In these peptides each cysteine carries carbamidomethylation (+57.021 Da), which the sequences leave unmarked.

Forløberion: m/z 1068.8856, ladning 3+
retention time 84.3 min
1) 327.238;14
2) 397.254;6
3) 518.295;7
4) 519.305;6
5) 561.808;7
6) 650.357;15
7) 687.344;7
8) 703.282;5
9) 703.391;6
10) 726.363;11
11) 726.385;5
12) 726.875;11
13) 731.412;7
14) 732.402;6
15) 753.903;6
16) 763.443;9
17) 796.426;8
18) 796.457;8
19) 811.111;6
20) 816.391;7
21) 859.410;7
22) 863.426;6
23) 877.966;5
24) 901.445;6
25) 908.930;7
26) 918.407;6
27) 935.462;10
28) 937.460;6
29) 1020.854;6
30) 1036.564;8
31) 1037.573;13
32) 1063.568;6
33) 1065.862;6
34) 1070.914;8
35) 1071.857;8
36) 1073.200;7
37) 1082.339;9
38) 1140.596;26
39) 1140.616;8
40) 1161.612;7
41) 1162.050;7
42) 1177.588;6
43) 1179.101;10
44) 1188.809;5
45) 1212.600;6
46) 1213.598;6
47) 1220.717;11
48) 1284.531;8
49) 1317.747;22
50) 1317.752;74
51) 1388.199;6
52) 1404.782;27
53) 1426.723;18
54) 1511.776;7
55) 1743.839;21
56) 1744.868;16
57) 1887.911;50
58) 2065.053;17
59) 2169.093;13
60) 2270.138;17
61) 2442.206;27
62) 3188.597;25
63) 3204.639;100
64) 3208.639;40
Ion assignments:
  519.305 y5
  561.808 b10-H2O(2+)
  650.357 y6
  726.385 b13(2+)
  731.412 y15(2+)
  763.443 y7
  863.426 b15-H2O(2+)
  935.462 b17-H2O(2+)
  1036.564 y10
  1140.596 b10
  1212.600 b23-H2O(2+)
  1317.747 y13
  1404.782 y14
  1743.839 b15
  1887.911 b17
  2065.053 y20
  2169.093 b20
  2270.138 b21
  2442.206 b23
  3204.639 p
Putative IDs:
- IAAVPFHFWAPDVYEGSPALTTALMSTLAK, probability 90%
Formula: C151H226N34O41S
Theoretical neutral mass: 3203.6365 Da
Precursor mass error: -0.5 ppm
Intensity explained: 46%
Cleavages seen: 10 of 29
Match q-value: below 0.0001
Protein: NADH-quinone oxidoreductase subunit N (nuoN, A5FKK7)
Residues: 206-235
Measured neutral mass: 3203.635 Da
Order not fixed by the main ion series: I1-A10, P11-V13, Y14-E15, P18-L20, T22-A23, S26-K30

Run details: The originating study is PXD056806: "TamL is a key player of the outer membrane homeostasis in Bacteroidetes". The biological material was derived from Flavobacterium johnsoniae. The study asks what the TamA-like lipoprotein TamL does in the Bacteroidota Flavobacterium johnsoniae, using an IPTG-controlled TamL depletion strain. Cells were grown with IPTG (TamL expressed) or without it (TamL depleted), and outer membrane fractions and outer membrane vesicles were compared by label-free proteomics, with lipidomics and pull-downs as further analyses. Sample details: medium: CYE medium. enzyme=trypsin. Note that the instrument was timsTOF Pro.